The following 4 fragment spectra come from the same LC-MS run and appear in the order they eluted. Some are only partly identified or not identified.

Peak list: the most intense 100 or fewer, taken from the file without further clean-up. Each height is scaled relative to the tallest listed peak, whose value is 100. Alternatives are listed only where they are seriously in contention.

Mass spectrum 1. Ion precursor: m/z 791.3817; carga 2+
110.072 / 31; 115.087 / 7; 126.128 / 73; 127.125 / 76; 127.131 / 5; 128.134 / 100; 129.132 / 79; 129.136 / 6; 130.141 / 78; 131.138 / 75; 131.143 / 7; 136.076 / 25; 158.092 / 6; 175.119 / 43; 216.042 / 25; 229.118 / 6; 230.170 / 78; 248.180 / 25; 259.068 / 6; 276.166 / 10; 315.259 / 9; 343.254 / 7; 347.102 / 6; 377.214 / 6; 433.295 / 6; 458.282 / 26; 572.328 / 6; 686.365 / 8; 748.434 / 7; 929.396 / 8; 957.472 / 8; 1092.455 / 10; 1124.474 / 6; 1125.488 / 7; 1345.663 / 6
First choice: (tmt)-LDNGGY(ph)YITTR (0.95)
Ion assignments: {"126.128": "tag reporter", "127.125": "tag reporter", "127.131": "tag reporter", "128.134": "tag reporter", "129.132": "tag reporter", "129.136": "tag reporter", "130.141": "tag reporter", "131.138": "tag reporter", "131.143": "tag reporter", "136.076": "Imm-Y", "158.092": "y1-NH3", "175.119": "y1", "216.042": "Imm-Y(ph)", "230.170": "cleaved tag", "276.166": "y2", "315.259": "a1", "343.254": "b1", "377.214": "y3", "458.282": "b2", "572.328": "b3", "686.365": "b5", "929.396": "b6", "1092.455": "b7", "1124.474": "y9"}

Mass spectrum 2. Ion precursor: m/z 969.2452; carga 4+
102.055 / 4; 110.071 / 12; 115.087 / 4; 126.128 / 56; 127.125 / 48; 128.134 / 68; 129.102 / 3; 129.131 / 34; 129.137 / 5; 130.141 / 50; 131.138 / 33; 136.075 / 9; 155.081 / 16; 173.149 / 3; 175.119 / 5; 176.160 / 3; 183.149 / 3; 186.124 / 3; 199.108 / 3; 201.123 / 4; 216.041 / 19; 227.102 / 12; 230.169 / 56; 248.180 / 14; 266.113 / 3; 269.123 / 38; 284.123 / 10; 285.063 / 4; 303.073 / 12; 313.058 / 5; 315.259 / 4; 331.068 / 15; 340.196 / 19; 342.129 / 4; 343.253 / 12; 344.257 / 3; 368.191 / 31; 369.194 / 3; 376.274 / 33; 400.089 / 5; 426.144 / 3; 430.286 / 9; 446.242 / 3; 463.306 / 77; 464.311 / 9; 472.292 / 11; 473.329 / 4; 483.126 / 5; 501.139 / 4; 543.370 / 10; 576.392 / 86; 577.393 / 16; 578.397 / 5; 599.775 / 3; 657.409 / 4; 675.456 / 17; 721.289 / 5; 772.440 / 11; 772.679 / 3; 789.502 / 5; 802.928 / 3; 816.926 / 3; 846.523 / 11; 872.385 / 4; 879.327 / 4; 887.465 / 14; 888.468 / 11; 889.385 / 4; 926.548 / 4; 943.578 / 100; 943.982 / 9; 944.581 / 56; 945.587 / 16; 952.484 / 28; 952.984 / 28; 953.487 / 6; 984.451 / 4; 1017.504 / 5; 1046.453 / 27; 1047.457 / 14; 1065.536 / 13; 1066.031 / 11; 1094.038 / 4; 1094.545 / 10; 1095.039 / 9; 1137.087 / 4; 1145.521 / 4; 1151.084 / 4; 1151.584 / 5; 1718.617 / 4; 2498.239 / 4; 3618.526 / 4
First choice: (tmt)-ISLNDDEEEK(tmt)GTNPEGLSY(ph)STLPGNVISK(tmt) (0.60); (tmt)-ISLNDDEEEK(tmt)GTNPEGLSYS(ph)TLPGNVISK(tmt) (0.15); (tmt)-ISLNDDEEEK(tmt)GTNPEGLS(ph)YSTLPGNVISK(tmt) (0.10); (tmt)-ISLNDDEEEK(tmt)GTNPEGLSYST(ph)LPGNVISK(tmt) (0.05)
Ion assignments (first sequence): {"102.055": "Imm-E", "126.128": "tag reporter", "127.125": "tag reporter", "128.134": "tag reporter", "129.131": "tag reporter", "129.137": "tag reporter", "130.141": "tag reporter", "131.138": "tag reporter", "136.075": "Imm-Y", "155.081": "internal PG", "199.108": "internal PE-CO", "201.123": "internal SL", "216.041": "Imm-Y(ph)", "227.102": "internal PE", "230.169": "cleaved tag", "266.113": "internal PEG-H2O", "269.123": "internal PGN", "284.123": "internal PEG", "303.073": "internal SY(ph)-CO", "313.058": "internal SY(ph)-H2O", "315.259": "a1", "331.068": "internal SY(ph)", "343.253": "b1", "344.257": "b1 M+1", "368.191": "internal PGNV", "369.194": "internal PGNV M+1", "376.274": "y1", "430.286": "b2", "463.306": "y2", "464.311": "y2 M+1", "472.292": "y7++", "543.370": "b3", "576.392": "y3", "577.393": "y3 M+1", "578.397": "y3 M+2", "657.409": "b4", "675.456": "y4", "772.440": "b5", "789.502": "y5", "846.523": "y6", "887.465": "b6", "888.468": "b6 M+1", "926.548": "y7-NH3", "943.578": "y7", "944.581": "y7 M+1", "945.587": "y7 M+2", "952.484": "b13++", "952.984": "b13++ M+1", "953.487": "b13++ M+2", "1065.536": "b15++", "1066.031": "b15++ M+1", "1094.038": "b16++", "1094.545": "b16++ M+1", "1095.039": "b16++ M+2"}

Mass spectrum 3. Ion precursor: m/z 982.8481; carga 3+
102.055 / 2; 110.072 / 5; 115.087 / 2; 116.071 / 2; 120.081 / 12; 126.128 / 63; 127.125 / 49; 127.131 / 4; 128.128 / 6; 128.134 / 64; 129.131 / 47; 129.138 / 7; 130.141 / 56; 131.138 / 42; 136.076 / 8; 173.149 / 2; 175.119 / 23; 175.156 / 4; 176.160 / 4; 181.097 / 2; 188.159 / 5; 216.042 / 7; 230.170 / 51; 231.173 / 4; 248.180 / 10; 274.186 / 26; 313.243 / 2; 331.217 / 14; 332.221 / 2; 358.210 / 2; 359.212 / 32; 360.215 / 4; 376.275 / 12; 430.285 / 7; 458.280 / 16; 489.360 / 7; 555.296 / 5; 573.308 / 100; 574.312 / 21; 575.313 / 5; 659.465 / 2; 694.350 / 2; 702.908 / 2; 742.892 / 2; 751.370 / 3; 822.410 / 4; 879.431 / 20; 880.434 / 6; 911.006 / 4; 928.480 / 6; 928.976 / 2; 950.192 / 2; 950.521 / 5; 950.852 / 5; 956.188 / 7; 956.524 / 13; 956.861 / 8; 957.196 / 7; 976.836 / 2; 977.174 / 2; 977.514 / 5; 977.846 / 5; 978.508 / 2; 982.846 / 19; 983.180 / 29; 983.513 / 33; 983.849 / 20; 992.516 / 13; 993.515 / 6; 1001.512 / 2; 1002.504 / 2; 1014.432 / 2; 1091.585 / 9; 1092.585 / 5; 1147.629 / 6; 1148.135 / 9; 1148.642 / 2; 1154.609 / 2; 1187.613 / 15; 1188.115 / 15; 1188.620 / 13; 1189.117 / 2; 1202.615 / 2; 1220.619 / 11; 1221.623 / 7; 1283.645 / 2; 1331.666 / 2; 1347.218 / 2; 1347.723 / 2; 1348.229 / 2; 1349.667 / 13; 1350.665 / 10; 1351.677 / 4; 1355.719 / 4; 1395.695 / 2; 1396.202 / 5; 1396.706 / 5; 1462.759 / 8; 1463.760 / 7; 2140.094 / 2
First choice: (tmt)-EVDPTY(ph)IK(tmt)IEEVIGAGSFGEVR (0.98)
Ion assignments: {"102.055": "Imm-E", "120.081": "Imm-F", "126.128": "tag reporter", "127.125": "tag reporter", "127.131": "tag reporter", "128.128": "tag reporter", "128.134": "tag reporter", "129.131": "tag reporter", "129.138": "tag reporter", "130.141": "tag reporter", "131.138": "tag reporter", "136.076": "Imm-Y", "175.119": "y1", "216.042": "Imm-Y(ph)", "230.170": "cleaved tag", "231.173": "cleaved tag M+1", "274.186": "y2", "331.217": "a1", "332.221": "a1 M+1", "359.212": "b1", "360.215": "b1 M+1", "430.285": "a2", "458.280": "b2", "555.296": "b3-H2O", "573.308": "b3", "574.312": "b3 M+1", "575.313": "b3 M+2", "694.350": "y6", "742.892": "b8++", "751.370": "y7", "822.410": "y8", "879.431": "y9", "880.434": "y9 M+1", "928.480": "b11++", "928.976": "b11++ M+1", "950.192": "precursor-H3PO4+++", "950.521": "precursor-H3PO4+++ M+1", "950.852": "precursor-H3PO4+++ M+2", "976.836": "precursor-H2O+++", "977.174": "precursor-H2O+++ M+1", "977.514": "precursor-H2O+++ M+2", "977.846": "precursor-H2O+++ M+3", "982.846": "precursor+++", "983.180": "precursor+++ M+1", "983.513": "precursor+++ M+2", "983.849": "precursor+++ M+3", "992.516": "y10", "993.515": "y10 M+1", "1014.432": "b6", "1091.585": "y11", "1092.585": "y11 M+1", "1187.613": "y19++", "1188.115": "y19++ M+1", "1188.620": "y19++ M+2", "1189.117": "y19++ M+3", "1202.615": "y12-H2O", "1220.619": "y12", "1221.623": "y12 M+1", "1331.666": "y13-H2O", "1349.667": "y13", "1350.665": "y13 M+1", "1351.677": "y13 M+2", "1462.759": "y14", "1463.760": "y14 M+1"}

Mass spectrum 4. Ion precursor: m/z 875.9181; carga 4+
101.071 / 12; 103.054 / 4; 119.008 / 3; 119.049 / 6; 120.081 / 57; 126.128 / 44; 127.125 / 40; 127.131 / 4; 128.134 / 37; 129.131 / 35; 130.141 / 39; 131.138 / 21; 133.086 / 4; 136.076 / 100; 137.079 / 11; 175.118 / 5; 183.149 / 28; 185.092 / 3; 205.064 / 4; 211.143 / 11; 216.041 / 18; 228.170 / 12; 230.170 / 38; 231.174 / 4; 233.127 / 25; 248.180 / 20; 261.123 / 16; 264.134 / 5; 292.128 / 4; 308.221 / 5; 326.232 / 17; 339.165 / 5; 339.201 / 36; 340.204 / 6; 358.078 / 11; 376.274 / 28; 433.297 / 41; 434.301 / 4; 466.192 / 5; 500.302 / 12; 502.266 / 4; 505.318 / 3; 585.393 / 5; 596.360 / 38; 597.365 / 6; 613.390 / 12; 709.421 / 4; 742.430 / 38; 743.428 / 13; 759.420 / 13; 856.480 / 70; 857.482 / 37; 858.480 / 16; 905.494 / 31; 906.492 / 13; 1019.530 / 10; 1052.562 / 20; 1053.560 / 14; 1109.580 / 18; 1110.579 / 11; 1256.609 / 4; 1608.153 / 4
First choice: (tmt)-VGNIEYFGM(ox)GGYYGFPLQY(ph)YPYYGK(tmt) (0.45); (tmt)-VGNIEYFGM(ox)GGY(ph)YGFPLQYYPYYGK(tmt) (0.25); (tmt)-VGNIEYFGM(ox)GGYY(ph)GFPLQYYPYYGK(tmt) (0.25)
Ion assignments (first sequence): {"101.071": "Imm-Q", "120.081": "Imm-F", "126.128": "tag reporter", "127.125": "tag reporter", "127.131": "tag reporter", "128.134": "tag reporter", "129.131": "tag reporter", "130.141": "tag reporter", "131.138": "tag reporter", "136.076": "Imm-Y", "137.079": "Imm-Y M+1", "183.149": "internal PL-CO", "205.064": "internal GM(ox)", "211.143": "internal PL", "216.041": "Imm-Y(ph)", "230.170": "cleaved tag", "231.174": "cleaved tag M+1", "233.127": "internal YP-CO", "261.123": "internal YP", "339.201": "internal PLQ", "340.204": "internal PLQ M+1", "376.274": "y1", "433.297": "y2", "434.301": "y2 M+1", "500.302": "b3", "585.393": "a4", "596.360": "y3", "597.365": "y3 M+1", "613.390": "b4", "742.430": "b5", "743.428": "b5 M+1", "759.420": "y4", "856.480": "y5", "857.482": "y5 M+1", "858.480": "y5 M+2", "905.494": "b6", "906.492": "b6 M+1", "1019.530": "y6", "1052.562": "b7", "1053.560": "b7 M+1", "1109.580": "b8", "1110.579": "b8 M+1", "1256.609": "b9"}

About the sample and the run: In terms of species, the sample is from Mus musculus. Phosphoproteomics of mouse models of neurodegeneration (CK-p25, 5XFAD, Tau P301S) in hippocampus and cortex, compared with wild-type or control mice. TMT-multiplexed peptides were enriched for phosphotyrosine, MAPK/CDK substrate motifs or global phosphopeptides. Recorded for this sample: method: TMT labelled, phosphopeptide enrichment, LC-MS/MS; extract: phosphotyrosine enrichment. The peptides result from digestion with trypsin. Acquired with HCD fragmentation.